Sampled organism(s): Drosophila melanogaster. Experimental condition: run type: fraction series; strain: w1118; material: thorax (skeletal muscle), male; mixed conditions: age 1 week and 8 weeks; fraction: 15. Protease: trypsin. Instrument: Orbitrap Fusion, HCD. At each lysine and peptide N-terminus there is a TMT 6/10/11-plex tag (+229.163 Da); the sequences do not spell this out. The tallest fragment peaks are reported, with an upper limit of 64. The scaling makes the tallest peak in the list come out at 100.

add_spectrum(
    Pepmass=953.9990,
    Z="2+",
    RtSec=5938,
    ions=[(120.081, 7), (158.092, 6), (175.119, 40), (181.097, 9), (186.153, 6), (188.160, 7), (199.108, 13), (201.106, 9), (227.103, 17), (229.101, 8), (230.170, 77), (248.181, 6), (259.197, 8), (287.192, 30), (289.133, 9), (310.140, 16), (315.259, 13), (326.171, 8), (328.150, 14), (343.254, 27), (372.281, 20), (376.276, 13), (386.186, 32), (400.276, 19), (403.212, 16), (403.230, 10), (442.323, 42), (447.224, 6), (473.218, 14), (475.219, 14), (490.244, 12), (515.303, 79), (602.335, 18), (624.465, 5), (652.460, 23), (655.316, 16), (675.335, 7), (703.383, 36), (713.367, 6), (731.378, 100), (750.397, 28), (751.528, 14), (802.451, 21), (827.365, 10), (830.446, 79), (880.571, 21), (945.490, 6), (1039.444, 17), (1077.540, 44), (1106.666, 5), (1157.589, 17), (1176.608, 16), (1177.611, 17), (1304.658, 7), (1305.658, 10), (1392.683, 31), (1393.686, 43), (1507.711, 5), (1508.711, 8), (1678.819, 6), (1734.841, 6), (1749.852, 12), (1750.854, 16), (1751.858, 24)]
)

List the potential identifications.
GLDSEVPTEFLSPMR
Match confidence: good

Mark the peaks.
{"y1": 175.119, "y3": 403.212, "y4": 490.244, "y6": 750.397, "y9": 1077.540, "y10": 1176.608, "y11": 1305.658, "y12": 1392.683, "y13": 1507.711, "b1": 287.192, "b2": 400.276, "b3": 515.303, "b4": 602.335, "b5": 731.378, "b6": 830.446, "b9": 1157.589, "b10": 1304.658, "y1-NH3": 158.092, "y2-NH3": 289.133, "y3-NH3": 386.186, "y4-NH3": 473.218, "b5-H2O": 713.367, "a1": 259.197, "a2": 372.281, "a5": 703.383, "a6": 802.451, "internal-PT-H2O": 181.097, "internal-PT": 199.108, "internal-PM-CO": 201.106, "internal-PM": 229.101, "internal-PTE-H2O": 310.140, "internal-EVP": 326.171, "internal-PTE": 328.150, "internal-PTEF": 475.219, "internal-PTEFLS": 675.335, "imm(F)": 120.081, "cleaved tag": 230.170, "y10 M+1": 1177.611, "y12 M+1": 1393.686, "y13 M+1": 1508.711}

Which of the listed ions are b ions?
b1, b2, b3, b4, b5, b6, b9 and b10.

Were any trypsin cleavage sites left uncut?
No, none.

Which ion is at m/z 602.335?
m/z 602.335 is assigned as b4, that is, the first 4 residues (GLDS), charge 1+.

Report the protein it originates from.
FI17814p1 (plx, E1JJ52), residues 828 to 842.